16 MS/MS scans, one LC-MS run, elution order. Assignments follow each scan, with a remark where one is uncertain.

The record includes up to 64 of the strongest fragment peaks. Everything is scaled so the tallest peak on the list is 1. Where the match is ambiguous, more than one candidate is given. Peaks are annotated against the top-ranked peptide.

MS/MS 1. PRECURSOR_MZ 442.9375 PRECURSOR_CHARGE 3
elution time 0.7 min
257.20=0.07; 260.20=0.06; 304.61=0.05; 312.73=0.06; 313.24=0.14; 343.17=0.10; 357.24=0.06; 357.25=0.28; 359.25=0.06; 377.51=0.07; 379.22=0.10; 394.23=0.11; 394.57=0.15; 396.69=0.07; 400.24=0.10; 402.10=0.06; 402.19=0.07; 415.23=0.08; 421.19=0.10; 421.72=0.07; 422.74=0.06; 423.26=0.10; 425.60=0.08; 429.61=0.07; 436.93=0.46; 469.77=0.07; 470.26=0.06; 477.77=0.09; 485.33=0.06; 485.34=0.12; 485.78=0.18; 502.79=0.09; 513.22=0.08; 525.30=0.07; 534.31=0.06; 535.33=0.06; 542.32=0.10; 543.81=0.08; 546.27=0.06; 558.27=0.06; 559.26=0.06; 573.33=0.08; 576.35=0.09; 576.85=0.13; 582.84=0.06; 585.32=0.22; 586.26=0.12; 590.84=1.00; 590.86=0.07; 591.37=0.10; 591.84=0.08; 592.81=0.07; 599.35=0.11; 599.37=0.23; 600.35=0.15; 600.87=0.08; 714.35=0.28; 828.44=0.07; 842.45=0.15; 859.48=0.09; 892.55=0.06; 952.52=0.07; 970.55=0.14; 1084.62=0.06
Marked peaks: y3 at 357.25; y4 at 485.34; y11(2+) at 599.37; b3 at 343.17; b6 at 586.26; b7 at 714.35; b8 at 842.45; b8(2+) at 421.72; b9 at 970.55; b9(2+) at 485.78; b10(2+) at 534.31; b11(2+) at 590.84; y11-17(2+) at 590.86; b9-18 at 952.52; b10-18(2+) at 525.30; precursor-18(3+) at 436.93; KK internal at 257.20
ID: [+42.0106]-SGREGGKKKPLK
Confidence: confident, 99%
Alternatives: n/a
Precursor error: +9.6 ppm | Explained intensity: 47% | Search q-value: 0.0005

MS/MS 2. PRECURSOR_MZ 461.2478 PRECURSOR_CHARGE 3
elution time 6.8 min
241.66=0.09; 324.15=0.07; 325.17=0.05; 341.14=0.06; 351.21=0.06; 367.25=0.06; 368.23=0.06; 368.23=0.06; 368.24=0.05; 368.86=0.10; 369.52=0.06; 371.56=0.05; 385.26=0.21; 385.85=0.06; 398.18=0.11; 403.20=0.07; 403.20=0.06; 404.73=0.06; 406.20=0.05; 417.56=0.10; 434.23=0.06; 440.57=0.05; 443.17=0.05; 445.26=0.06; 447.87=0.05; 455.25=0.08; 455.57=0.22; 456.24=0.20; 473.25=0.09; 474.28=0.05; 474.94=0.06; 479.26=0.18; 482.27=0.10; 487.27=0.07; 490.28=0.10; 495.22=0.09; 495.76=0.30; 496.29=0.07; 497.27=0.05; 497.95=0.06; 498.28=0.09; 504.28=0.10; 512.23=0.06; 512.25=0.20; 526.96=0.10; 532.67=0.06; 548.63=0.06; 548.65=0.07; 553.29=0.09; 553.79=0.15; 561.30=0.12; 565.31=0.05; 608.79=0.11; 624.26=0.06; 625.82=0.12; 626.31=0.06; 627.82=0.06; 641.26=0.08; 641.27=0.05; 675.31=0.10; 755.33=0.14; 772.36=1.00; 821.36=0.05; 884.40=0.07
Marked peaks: y4 at 512.25; y5 at 675.31; y6 at 772.36; b3 at 385.26; b4(2+) at 241.66; b8(2+) at 504.28; b9(2+) at 561.30; b10(2+) at 625.82; y4-17 at 495.22; y6-17 at 755.33; b3-18 at 367.25; b3-17 at 368.23; b8-17(2+) at 495.76; precursor-18(3+) at 455.25; precursor-17(3+) at 455.57; PYH internal at 398.18; PYHN internal at 512.23
ID: KKQPQPYHNEL
Confidence: confident, 99%
Alternatives: n/a
Precursor error: +4.7 ppm | Explained intensity: 46% | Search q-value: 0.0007

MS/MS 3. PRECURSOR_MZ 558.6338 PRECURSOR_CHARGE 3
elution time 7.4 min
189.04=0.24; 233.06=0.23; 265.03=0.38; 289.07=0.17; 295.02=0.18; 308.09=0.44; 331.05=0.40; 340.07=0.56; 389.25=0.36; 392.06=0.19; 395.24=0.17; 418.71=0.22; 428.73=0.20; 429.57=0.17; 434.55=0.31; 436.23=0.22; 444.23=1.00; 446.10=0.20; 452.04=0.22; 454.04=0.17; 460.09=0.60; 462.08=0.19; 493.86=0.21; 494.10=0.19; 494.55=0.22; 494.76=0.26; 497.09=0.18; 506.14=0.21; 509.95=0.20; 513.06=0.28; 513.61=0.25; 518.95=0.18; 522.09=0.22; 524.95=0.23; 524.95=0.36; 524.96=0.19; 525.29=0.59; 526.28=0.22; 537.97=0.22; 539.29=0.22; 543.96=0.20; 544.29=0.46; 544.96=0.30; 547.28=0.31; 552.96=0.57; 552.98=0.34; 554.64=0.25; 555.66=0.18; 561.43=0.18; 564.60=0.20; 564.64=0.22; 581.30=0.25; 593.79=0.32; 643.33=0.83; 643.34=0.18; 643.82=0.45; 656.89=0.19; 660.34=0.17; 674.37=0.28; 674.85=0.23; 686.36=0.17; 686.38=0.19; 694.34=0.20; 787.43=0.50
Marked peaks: y3 at 389.25; y6 at 686.38; y7 at 787.43; b7(2+) at 444.23; b8(2+) at 494.76; b11(2+) at 643.33; precursor-17(3+) at 552.96
ID: HPRRQPDTPAELRT
Confidence: possible, 60%
Alternatives: anything else (possible, 40%)

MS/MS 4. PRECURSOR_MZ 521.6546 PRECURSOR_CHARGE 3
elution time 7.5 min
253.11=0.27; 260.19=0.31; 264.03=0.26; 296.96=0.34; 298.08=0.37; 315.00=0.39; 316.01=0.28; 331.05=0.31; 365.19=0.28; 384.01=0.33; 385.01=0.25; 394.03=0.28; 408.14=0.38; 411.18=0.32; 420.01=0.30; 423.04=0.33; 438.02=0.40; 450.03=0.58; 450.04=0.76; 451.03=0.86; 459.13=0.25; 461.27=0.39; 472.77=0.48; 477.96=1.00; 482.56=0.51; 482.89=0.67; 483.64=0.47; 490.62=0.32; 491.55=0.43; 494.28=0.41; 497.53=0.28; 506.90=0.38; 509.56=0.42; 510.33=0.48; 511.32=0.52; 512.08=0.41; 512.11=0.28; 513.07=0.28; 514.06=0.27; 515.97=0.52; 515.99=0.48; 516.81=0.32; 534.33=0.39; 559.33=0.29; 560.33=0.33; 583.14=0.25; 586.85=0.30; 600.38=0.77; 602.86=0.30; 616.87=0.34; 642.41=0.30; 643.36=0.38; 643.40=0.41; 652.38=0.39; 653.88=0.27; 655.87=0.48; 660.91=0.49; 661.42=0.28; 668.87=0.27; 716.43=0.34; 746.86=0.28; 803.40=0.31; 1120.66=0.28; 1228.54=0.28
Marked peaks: y2 at 260.19; y6 at 642.41; y13(3+) at 483.64; b3 at 365.19; b8(2+) at 461.27; b11(2+) at 616.87; b12(2+) at 652.38; b13(2+) at 716.43; b10-18(2+) at 559.33; b12-18(2+) at 643.36; precursor-17(3+) at 515.97
ID: NHLDGKKKTIPAKL
Confidence: probable, 90%
Alternatives: n/a
Precursor error: +7.4 ppm | Explained intensity: 16% | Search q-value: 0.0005

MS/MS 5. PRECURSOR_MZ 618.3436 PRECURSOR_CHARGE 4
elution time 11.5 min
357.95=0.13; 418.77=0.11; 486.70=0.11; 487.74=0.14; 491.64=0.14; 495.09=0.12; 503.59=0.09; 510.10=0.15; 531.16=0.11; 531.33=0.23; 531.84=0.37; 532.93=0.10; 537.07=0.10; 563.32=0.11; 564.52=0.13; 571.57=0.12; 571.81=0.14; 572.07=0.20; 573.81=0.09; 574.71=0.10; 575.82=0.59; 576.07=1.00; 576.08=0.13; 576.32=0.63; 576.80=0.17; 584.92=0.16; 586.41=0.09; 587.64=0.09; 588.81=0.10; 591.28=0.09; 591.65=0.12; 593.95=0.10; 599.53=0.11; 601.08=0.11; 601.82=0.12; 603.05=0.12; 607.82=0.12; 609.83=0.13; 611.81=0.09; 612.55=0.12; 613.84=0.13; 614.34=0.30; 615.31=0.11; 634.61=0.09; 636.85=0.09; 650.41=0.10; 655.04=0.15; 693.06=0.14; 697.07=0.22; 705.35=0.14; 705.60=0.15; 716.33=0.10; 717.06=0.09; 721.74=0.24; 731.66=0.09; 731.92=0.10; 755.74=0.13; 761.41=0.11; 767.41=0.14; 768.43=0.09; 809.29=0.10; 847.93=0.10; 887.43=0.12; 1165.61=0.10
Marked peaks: y5 at 586.41; y7(2+) at 418.77; y9(2+) at 531.33; y12(2+) at 731.92; y19(3+) at 721.74; y20(3+) at 767.41; y20(4+) at 575.82; b13(2+) at 705.35; b20(3+) at 761.41; b6-17 at 591.28; precursor-18(4+) at 613.84; y20(4+) isotope at 576.07; y20(4+) 2nd isotope at 576.32
ID: AVHSNVSGQKYTHPQHIRKLLG
Confidence: probable, 90%
Alternatives: n/a
Precursor error: +4.0 ppm | Explained intensity: 36% | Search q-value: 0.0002

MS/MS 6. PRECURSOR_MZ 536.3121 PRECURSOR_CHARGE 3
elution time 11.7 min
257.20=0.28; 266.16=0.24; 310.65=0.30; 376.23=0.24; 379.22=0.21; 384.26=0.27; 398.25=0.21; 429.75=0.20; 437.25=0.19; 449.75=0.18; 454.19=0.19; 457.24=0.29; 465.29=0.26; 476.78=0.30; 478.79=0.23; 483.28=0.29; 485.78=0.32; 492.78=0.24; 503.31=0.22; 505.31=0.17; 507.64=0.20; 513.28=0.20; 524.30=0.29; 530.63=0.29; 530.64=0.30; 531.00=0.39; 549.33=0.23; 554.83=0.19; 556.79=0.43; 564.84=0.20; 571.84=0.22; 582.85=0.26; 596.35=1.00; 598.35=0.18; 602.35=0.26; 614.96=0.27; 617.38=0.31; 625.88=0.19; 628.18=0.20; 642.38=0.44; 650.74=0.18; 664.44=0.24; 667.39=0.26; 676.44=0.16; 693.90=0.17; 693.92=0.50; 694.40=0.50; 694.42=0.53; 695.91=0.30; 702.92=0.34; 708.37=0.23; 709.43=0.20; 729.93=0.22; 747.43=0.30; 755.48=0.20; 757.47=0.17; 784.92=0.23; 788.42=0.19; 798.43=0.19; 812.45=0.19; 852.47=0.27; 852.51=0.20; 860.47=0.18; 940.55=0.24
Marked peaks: y5 at 596.35; y6 at 667.39; y8 at 852.47; y9(2+) at 483.28; b5 at 642.38; b8 at 940.55; b12(2+) at 702.92; y13-17(2+) at 729.93; b11-17(2+) at 625.88; b12-18(2+) at 693.92; b12-17(2+) at 694.40; precursor-17(3+) at 530.63; LRQ internal at 398.25; AKKH internal at 465.29; b12-18(2+) isotope at 694.42
ID: MLRQILGQAKKHPS
Confidence: probable, 90%
Alternatives: n/a
Precursor error: +0.5 ppm | Explained intensity: 32% | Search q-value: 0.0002

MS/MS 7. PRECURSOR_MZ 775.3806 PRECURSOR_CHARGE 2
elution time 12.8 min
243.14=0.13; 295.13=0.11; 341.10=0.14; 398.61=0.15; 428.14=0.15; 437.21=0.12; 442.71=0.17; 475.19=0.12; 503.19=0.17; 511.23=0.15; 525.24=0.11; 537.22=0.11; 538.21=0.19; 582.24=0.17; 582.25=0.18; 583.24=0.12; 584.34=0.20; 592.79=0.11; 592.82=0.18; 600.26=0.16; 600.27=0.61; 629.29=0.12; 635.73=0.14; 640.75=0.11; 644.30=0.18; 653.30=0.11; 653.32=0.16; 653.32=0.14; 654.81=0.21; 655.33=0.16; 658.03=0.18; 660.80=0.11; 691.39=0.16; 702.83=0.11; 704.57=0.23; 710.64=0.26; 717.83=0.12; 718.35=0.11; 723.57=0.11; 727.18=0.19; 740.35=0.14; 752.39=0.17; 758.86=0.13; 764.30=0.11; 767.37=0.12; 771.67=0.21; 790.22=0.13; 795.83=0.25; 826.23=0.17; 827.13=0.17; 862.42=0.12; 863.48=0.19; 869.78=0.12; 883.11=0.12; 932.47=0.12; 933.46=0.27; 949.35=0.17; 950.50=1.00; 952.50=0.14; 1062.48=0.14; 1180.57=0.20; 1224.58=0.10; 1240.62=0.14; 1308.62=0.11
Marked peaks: y5 at 525.24; y6 at 653.32; y7 at 752.39; y9 at 950.50; b5 at 600.27; b12 at 1240.62; y9-18 at 932.47; y9-17 at 933.46; b5-18 at 582.25; b5-17 at 583.24
ID: EIENNPTVKASGYQ
Confidence: probable, 90%
Alternatives: n/a
Precursor error: +3.0 ppm | Explained intensity: 26% | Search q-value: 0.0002

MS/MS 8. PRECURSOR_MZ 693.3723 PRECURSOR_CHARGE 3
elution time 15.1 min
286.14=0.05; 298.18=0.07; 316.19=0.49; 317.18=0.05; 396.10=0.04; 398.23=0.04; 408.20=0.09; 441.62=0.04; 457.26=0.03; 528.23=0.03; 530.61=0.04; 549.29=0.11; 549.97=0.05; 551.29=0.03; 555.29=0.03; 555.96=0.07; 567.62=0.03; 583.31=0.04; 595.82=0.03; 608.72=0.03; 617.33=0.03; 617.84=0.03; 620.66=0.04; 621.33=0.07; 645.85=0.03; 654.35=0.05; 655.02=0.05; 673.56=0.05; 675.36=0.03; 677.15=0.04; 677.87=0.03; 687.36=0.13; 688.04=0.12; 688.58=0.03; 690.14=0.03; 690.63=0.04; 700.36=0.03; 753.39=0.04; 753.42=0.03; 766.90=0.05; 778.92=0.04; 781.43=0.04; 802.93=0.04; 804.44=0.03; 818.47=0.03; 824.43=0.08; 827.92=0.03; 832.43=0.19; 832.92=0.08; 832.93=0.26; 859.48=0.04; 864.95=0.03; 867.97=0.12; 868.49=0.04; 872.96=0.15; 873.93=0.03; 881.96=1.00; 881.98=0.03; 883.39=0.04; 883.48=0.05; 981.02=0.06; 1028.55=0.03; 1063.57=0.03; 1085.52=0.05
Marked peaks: y3 at 316.19; b4 at 408.20; b10 at 1063.57; b15(2+) at 753.39; b17(2+) at 832.43; b18(2+) at 881.96; b20(2+) at 981.02; y3-18 at 298.18; b18-18(2+) at 872.96; precursor-18(3+) at 687.36; b17(2+) isotope at 832.93
ID: AHQAKEAAQKAVNSATGVPTV
Confidence: probable, 90%
Alternatives: n/a
Precursor error: +1.7 ppm | Explained intensity: 52% | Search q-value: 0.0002

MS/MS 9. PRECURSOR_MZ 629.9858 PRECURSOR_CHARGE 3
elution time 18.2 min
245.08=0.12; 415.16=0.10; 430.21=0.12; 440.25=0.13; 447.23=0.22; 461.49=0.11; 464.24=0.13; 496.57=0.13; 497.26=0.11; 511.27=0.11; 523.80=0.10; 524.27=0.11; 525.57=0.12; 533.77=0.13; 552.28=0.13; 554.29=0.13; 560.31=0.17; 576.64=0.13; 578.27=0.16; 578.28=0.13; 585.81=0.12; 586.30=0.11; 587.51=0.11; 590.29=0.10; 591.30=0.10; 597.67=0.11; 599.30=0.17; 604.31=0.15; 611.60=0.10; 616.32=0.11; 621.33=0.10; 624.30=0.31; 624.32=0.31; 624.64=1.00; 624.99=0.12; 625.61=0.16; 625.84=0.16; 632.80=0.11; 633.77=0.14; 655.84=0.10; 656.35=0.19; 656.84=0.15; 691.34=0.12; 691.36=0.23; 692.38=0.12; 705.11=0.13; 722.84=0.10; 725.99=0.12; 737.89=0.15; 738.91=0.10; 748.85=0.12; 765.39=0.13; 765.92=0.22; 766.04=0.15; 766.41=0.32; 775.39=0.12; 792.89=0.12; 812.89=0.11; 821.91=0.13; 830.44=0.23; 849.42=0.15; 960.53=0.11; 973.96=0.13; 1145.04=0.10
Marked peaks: y4 at 447.23; y5 at 578.27; y6 at 691.36; y8 at 849.42; y15(2+) at 765.92; y16(2+) at 830.44; b12(2+) at 599.30; b13(2+) at 655.84; y4-17 at 430.21; y16-17(2+) at 821.91; b12-18(2+) at 590.29; precursor-17(3+) at 624.30; y15(2+) isotope at 766.41
ID: [+42.0106]-ADEGPRKGSVSALMGRTN
Confidence: probable, 90%
Alternatives: n/a
Precursor error: +4.6 ppm | Explained intensity: 25% | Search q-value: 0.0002

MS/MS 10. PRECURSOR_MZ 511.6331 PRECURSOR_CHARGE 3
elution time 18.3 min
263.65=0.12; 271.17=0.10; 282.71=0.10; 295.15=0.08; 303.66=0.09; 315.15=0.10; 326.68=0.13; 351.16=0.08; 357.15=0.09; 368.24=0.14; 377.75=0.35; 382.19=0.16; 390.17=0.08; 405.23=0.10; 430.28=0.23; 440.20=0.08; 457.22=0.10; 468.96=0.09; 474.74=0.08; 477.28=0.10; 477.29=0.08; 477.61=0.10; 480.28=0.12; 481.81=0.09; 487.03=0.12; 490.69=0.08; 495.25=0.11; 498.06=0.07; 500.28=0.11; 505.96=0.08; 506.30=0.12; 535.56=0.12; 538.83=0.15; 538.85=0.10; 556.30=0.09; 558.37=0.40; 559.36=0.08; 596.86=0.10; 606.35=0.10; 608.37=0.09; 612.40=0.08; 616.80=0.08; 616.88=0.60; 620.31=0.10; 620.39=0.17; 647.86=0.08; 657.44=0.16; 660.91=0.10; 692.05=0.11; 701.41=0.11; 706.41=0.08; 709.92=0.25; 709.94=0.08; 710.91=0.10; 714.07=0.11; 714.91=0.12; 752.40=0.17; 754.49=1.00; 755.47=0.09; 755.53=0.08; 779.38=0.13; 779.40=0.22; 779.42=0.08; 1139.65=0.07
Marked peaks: y4 at 430.28; y5 at 558.37; y6 at 657.44; y7 at 754.49; y7(2+) at 377.75; y10(2+) at 538.83; y11(2+) at 616.88; y12(2+) at 709.92; b6 at 779.40; y5-17(2+) at 271.17; y11-17(2+) at 608.37; y12-17(2+) at 701.41; b3-17 at 440.20
ID: NWRPPQPVKGRVV
Confidence: confident, 99%
Alternatives: n/a
Precursor error: +2.5 ppm | Explained intensity: 42% | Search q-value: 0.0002

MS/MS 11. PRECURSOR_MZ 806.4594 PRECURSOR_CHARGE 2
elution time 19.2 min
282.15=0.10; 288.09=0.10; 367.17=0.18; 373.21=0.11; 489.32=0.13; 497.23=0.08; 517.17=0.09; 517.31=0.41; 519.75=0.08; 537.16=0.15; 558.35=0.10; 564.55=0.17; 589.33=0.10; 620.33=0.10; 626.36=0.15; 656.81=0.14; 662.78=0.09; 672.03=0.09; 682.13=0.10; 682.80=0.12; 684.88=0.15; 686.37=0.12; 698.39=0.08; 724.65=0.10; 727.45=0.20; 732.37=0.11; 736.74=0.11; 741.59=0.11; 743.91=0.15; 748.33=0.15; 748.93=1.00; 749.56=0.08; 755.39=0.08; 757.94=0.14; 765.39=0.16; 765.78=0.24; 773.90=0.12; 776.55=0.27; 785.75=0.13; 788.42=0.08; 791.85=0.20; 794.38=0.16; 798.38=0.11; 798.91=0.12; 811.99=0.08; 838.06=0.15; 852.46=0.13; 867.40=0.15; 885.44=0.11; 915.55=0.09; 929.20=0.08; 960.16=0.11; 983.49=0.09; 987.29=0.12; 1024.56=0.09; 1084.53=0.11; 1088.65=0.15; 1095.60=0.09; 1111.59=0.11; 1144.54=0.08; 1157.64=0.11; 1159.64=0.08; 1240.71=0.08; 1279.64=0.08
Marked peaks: y3 at 373.21; y7 at 788.42; y10 at 1095.60; b5 at 517.31; b7 at 727.45; b10 at 1024.56; b11 at 1111.59; b13(2+) at 684.88; b14(2+) at 748.93; a5 at 489.32
ID: KIFGAPLPAESKEKP
Confidence: confident, 99%
Alternatives: n/a
Precursor error: +0.7 ppm | Explained intensity: 27% | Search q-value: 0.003

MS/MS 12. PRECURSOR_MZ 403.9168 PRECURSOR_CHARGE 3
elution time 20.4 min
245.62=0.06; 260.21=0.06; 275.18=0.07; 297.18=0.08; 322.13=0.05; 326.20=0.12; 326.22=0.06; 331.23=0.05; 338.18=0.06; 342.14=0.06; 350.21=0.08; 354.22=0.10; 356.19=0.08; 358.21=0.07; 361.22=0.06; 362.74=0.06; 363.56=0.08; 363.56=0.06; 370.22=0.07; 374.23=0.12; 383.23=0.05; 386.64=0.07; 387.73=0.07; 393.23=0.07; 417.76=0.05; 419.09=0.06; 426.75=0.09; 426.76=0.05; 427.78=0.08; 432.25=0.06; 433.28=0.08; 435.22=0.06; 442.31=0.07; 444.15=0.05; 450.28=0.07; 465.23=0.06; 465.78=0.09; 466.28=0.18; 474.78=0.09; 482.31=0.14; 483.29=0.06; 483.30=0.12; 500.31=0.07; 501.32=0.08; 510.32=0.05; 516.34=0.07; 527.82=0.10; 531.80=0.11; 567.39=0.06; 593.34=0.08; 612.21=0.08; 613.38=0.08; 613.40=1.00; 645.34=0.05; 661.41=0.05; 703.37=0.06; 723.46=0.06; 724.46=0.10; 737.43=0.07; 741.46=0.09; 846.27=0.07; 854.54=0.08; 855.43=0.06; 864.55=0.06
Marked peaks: y3 at 331.23; y5 at 516.34; y6 at 613.40; y7 at 741.46; y8 at 854.54; y8(2+) at 427.78; b3 at 356.19; y4-17 at 442.31; y9-17(2+) at 483.29; b3-18 at 338.18; PGKAK internal at 482.31
ID: NLQLQPGKAKL
Confidence: confident, 99%
Alternatives: n/a
Precursor error: +3.7 ppm | Explained intensity: 31% | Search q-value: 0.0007

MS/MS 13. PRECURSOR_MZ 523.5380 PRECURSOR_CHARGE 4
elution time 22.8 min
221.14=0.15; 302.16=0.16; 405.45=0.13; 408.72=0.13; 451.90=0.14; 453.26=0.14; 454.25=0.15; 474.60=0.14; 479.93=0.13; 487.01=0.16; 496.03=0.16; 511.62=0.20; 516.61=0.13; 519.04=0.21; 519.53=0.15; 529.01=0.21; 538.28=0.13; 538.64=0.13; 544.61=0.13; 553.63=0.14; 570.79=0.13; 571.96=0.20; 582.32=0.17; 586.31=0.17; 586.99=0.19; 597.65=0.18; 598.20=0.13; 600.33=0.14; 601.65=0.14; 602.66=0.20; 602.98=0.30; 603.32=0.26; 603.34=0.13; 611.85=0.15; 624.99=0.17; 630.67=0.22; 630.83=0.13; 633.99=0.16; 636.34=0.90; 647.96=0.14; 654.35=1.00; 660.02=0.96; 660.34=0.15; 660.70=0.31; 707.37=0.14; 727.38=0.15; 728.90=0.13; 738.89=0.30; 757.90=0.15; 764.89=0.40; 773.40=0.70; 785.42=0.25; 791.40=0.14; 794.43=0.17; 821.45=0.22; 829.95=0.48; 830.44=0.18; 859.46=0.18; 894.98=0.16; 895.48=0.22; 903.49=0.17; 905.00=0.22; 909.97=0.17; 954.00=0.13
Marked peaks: y7(2+) at 408.72; y10(2+) at 611.85; y13(2+) at 773.40; y14(2+) at 829.95; y14(3+) at 553.63; y15(2+) at 903.49; y15(3+) at 602.66; y16(2+) at 954.00; y16(3+) at 636.34; y17(3+) at 660.02; y10-17(2+) at 603.32; y13-17(2+) at 764.89; y14-17(2+) at 821.45; y15-17(2+) at 894.98; precursor-18(4+) at 519.04; y15-17(2+) isotope at 895.48
ID: IATFIADHIRHHAKYLNA
Confidence: probable, 90%
Alternatives: n/a
Precursor error: +2.6 ppm | Explained intensity: 38% | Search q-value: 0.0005

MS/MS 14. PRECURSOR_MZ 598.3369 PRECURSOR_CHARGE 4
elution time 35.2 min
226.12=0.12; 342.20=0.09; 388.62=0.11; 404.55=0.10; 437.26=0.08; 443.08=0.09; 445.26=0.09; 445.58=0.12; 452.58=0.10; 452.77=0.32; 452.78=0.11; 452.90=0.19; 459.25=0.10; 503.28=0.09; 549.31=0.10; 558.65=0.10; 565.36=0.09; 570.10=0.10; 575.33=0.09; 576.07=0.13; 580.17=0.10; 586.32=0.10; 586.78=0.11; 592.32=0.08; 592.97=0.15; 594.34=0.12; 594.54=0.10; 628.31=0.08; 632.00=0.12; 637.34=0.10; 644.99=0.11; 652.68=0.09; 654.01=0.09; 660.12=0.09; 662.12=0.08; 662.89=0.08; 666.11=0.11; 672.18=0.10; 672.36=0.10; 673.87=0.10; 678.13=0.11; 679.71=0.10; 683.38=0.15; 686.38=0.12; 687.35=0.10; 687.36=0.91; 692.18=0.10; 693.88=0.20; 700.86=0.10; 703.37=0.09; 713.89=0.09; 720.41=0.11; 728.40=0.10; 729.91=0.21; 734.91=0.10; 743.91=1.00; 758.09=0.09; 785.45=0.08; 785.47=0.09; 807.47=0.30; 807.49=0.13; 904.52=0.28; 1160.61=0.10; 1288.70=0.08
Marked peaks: y7 at 807.47; y8 at 904.52; y8(2+) at 452.77; b12(2+) at 687.36; b13(2+) at 743.91; b13-18(2+) at 734.91
ID: TPKTQFSGLRQELPPQVHLLT
Confidence: possible, 60%
Alternatives: anything else (possible, 40%)

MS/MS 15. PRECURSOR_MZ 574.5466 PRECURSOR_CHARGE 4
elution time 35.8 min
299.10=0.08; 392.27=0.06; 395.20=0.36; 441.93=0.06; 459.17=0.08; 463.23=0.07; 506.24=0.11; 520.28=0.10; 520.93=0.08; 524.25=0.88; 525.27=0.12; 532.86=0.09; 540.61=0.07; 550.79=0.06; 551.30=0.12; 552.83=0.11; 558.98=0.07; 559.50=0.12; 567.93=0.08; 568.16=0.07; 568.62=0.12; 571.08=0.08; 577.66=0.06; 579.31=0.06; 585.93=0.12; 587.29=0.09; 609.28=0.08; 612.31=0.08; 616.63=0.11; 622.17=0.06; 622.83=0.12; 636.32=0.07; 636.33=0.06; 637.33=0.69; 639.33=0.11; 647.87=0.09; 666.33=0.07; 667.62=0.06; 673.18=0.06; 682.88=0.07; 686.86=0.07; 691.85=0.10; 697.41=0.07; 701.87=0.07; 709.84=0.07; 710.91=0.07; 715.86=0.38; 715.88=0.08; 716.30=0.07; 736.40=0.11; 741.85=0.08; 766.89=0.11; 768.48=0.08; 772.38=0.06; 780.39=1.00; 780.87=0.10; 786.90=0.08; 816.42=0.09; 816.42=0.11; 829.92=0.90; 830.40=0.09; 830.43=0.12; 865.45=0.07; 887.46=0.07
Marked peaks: y3 at 395.20; y4 at 524.25; y5 at 637.33; y6 at 736.40; y7 at 865.45; b9(2+) at 550.79; b10(2+) at 579.31; b11(2+) at 622.83; b12(2+) at 715.86; b13(2+) at 780.39; b14(2+) at 829.92; y4-18 at 506.24; b6-17 at 697.41
ID: LSFPIRRDDGSWEVIEGYR
Confidence: probable, 90%
Alternatives: n/a
Precursor error: +5.6 ppm | Explained intensity: 53% | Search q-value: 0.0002

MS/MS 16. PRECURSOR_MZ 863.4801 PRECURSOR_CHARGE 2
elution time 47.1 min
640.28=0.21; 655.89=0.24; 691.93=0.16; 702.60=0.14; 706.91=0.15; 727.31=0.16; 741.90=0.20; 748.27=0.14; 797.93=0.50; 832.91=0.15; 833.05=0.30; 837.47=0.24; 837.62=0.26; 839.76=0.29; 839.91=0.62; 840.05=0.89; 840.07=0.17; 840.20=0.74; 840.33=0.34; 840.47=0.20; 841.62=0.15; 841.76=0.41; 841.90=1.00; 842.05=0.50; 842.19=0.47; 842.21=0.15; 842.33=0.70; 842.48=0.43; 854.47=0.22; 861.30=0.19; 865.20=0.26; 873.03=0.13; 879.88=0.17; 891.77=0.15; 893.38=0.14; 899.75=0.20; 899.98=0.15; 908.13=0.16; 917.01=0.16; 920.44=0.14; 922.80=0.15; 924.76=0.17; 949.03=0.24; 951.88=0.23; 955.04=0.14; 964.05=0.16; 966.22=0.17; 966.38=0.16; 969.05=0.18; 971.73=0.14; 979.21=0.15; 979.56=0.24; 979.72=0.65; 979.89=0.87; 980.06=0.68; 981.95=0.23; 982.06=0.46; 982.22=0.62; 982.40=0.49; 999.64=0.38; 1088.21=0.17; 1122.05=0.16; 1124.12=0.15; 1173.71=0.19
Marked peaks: y9 at 999.64; y11 at 1173.71; y12(2+) at 655.89; b6 at 640.28; b7 at 727.31; b15(2+) at 797.93; precursor-18(2+) at 854.47
ID: AGWTHSSPAGFRLLLL
Confidence: probable, 90%
Alternatives: n/a
Precursor error: +5.5 ppm | Explained intensity: 10% | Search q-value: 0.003

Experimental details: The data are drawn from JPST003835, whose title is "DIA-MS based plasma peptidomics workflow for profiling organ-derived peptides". Taxon: Mus musculus. Was there a digestion step? No, the peptides were measured without protease treatment. Data acquired on timsTOF HT.